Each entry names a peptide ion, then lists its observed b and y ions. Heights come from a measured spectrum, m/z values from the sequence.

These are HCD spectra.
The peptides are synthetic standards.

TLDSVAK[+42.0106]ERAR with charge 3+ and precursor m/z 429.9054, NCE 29
  [175.119:4.0] <y1>
  [215.139:7.0] <b2>
  [330.166:1.0] <b3>
  [386.725:5.0] <y6++>
  [402.257:2.0] <y3>
  [436.259:5.0] <y7++>
  [479.775:35.0] <y8++>
  [531.300:2.0] <y4>
  [537.289:100.0] <y9++>
  [593.831:9.0] <y10++>

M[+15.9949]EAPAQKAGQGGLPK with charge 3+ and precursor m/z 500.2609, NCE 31
  [147.113:5.0] <y1>
  [244.166:30.0] <y2>
  [277.085:24.0] <b2>
  [348.122:26.0] <b3>
  [428.256:4.0] <y9++>
  [471.293:5.0] <y5>
  [492.285:3.0] <y10++>
  [516.212:3.0] <b5>
  [527.804:10.0] <y11++>
  [576.330:100.0] <y12++>
  [599.351:2.0] <y6>
  [611.849:35.0] <y13++>
  [644.271:2.0] <b6>
  [656.373:14.0] <y7>
  [676.370:7.0] <y14++>
  [727.410:21.0] <y8>
  [855.505:9.0] <y9>
  [983.563:3.0] <y10>

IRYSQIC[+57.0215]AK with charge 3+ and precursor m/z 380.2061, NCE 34
  [147.113:100.0] <y1>
  [218.150:55.0] <y2>
  [270.192:50.0] <b2>
  [378.181:93.0] <y3>
  [433.256:13.0] <b3>
  [491.265:36.0] <y4>
  [513.263:4.0] <y8++>
  [520.288:35.0] <b4>
  [619.323:11.0] <y5>
  [648.346:44.0] <b5>

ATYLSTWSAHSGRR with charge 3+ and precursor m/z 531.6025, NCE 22
  [173.092:24.0] <b2>
  [336.155:9.0] <b3>
  [385.704:2.0] <y7++>
  [449.239:5.0] <b4>
  [478.744:6.0] <y8++>
  [529.268:14.0] <y9++>
  [536.271:1.0] <b5>
  [572.784:80.0] <y10++>
  [629.326:55.0] <y11++>
  [710.858:100.0] <y12++>
  [761.381:6.0] <y13++>

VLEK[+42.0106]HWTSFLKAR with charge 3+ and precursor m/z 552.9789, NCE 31
  [175.119:11.0] <y1>
  [213.160:19.0] <b2>
  [244.171:4.0] <y4++>
  [246.156:9.0] <y2>
  [317.705:3.0] <y5++>
  [361.221:3.0] <y6++>
  [374.251:14.0] <y3>
  [487.335:19.0] <y4>
  [504.785:11.0] <y8++>
  [573.314:51.0] <y9++>
  [634.404:14.0] <y5>
  [649.367:5.0] <b5>
  [658.367:55.0] <y10++>
  [721.436:26.0] <y6>
  [722.888:98.0] <y11++>
  [779.430:100.0] <y12++>
  [822.483:42.0] <y7>
  [1008.562:34.0] <y8>
  [1145.621:15.0] <y9>

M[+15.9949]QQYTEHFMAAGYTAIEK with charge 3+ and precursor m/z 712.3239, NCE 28
  [147.113:70.0] <y1>
  [276.101:80.0] <b2>
  [276.155:50.0] <y2>
  [389.239:20.0] <y3>
  [404.160:20.0] <b3>
  [467.690:60.0] <b7++>
  [541.224:60.0] <b8++>
  [561.324:20.0] <y5>
  [642.263:50.0] <b10++>
  [669.829:50.0] <y12++>
  [724.388:20.0] <y6>
  [781.409:100.0] <y7>
  [784.874:20.0] <y14++>
  [852.446:80.0] <y8>
  [866.406:90.0] <y15++>
  [923.483:100.0] <y9>
  [930.408:70.0] <b16++>
  [994.465:20.0] <y17++>
  [1054.524:90.0] <y10>
  [1201.592:20.0] <y11>

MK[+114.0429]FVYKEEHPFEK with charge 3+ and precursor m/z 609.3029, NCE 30
  [147.113:28.0] <y1>
  [260.642:3.0] <y4++>
  [276.155:12.0] <y2>
  [374.186:23.0] <b2>
  [393.693:4.0] <y6++>
  [423.224:8.0] <y3>
  [458.214:3.0] <y7++>
  [520.277:65.0] <y4>
  [522.261:19.0] <y8++>
  [603.793:25.0] <y9++>
  [620.322:11.0] <b4>
  [653.327:16.0] <y10++>
  [653.816:28.0] <b9++>
  [657.336:13.0] <y5>
  [726.862:100.0] <y11++>
  [775.877:6.0] <b11++>
  [783.386:9.0] <b5>
  [786.378:20.0] <y6>
  [840.398:18.0] <b12++>
  [847.930:27.0] <y12++>
  [915.421:30.0] <y7>
  [1043.516:13.0] <y8>
  [1206.579:12.0] <y9>
  [1305.647:4.0] <y10>

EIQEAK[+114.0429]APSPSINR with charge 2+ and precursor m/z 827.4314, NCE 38
  [175.119:8.0] <y1>
  [243.134:3.0] <b2>
  [289.162:5.0] <y2>
  [371.193:7.0] <b3>
  [402.246:2.0] <y3>
  [489.278:2.0] <y4>
  [500.235:5.0] <b4>
  [571.272:3.0] <b5>
  [586.331:17.0] <y5>
  [673.363:7.0] <y6>
  [770.416:100.0] <y7>
  [841.453:59.0] <y8>
  [1083.591:24.0] <y9>
  [1154.628:22.0] <y10>
  [1283.670:14.0] <y11>
  [1411.729:5.0] <y12>

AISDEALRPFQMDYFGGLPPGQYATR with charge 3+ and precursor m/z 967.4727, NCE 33
  [175.119:9.0] <y1>
  [185.128:4.0] <b2>
  [276.167:2.0] <y2>
  [347.204:3.0] <y3>
  [396.704:12.0] <y7++>
  [445.230:38.0] <y8++>
  [510.267:4.0] <y4>
  [516.230:3.0] <b5>
  [587.267:3.0] <b6>
  [638.326:2.0] <y5>
  [695.347:9.0] <y6>
  [737.853:1.0] <b13++>
  [792.400:21.0] <y7>
  [856.452:15.0] <b8>
  [889.453:100.0] <y8>
  [1002.537:3.0] <y9>
  [1059.558:4.0] <y10>
  [1100.573:3.0] <b10>
  [1116.580:16.0] <y11>
  [1193.094:2.0] <y21++>
  [1228.632:3.0] <b11>
  [1263.648:5.0] <y12>
  [1359.673:4.0] <b12>
  [1426.711:2.0] <y13>
  [1474.699:10.0] <b13>
  [1541.738:2.0] <y14>
  [1637.763:3.0] <b14>
  [1898.874:2.0] <b17>

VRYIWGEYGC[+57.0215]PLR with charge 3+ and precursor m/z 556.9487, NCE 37
  [175.119:39.0] <y1>
  [193.132:3.0] <y3++>
  [256.177:10.0] <b2>
  [273.147:3.0] <y4++>
  [288.203:5.0] <y2>
  [383.189:3.0] <y6++>
  [385.256:59.0] <y3>
  [388.216:3.0] <b6++>
  [419.240:14.0] <b3>
  [532.324:29.0] <b4>
  [545.286:21.0] <y4>
  [602.308:100.0] <y5>
  [718.404:14.0] <b5>
  [765.371:53.0] <y6>
  [775.425:31.0] <b6>
  [894.414:5.0] <y7>
  [904.468:52.0] <b7>
  [951.435:21.0] <y8>
  [1124.552:3.0] <b9>